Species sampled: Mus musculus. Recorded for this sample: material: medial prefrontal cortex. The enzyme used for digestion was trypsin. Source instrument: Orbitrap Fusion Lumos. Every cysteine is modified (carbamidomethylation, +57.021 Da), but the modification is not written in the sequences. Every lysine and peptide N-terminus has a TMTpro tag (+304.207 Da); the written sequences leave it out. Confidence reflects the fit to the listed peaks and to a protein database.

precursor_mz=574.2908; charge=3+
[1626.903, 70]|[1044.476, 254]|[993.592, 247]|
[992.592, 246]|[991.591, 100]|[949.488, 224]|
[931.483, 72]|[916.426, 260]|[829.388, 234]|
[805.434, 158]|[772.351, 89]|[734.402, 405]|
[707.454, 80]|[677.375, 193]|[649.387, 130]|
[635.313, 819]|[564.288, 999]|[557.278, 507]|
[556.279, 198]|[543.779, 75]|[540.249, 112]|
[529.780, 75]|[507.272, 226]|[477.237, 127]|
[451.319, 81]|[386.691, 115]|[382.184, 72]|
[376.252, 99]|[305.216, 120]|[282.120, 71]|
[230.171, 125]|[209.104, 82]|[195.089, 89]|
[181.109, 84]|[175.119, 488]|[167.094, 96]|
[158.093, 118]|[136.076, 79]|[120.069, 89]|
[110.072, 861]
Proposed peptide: SDGLGASGHASSTNR
Certainty: 0.99
Runners-up: none in contention
PTMs: only the fixed ones | Chemical formula: C62[13C]7H114N22[15N]2O27 | Intensity explained: 74% | Bonds covered: 10 of 14 | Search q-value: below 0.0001 | From protein: BTB/POZ domain-containing protein 8 (Btbd8, D3YUB6) | Taxon: Mus musculus | Precursor neutral mass: 1719.851 Da
Identified fragments:
[1626.903, 70] (?)|[1044.476, 254] (y11)|[993.592, 247] (?)|
[992.592, 246] (?)|[991.591, 100] (?)|[949.488, 224] (b8)|
[931.483, 72] (b8-H2O)|[916.426, 260] (y9)|[829.388, 234] (y8)|
[805.434, 158] (b6)|[772.351, 89] (?)|[734.402, 405] (b5)|
[707.454, 80] (?)|[677.375, 193] (b4)|[649.387, 130] (a4)|
[635.313, 819] (y6)|[564.288, 999] (b3)|[557.278, 507] (?)|
[556.279, 198] (?)|[543.779, 75] (b9++)|[540.249, 112] (?)|
[529.780, 75] (?)|[507.272, 226] (b2)|[477.237, 127] (y4)|
[451.319, 81] (?)|[386.691, 115] (y7++)|[382.184, 72] (?)|
[376.252, 99] (?)|[305.216, 120] (tag ion)|[282.120, 71] (internal SGH)|
[230.171, 125] (?)|[209.104, 82] (internal HA)|[195.089, 89] (internal GH)|
[181.109, 84] (internal HA-CO)|[175.119, 488] (y1)|[167.094, 96] (internal GH-CO)|
[158.093, 118] (y1-NH3)|[136.076, 79] (?)|[120.069, 89] (?)|
[110.072, 861] (imm(H))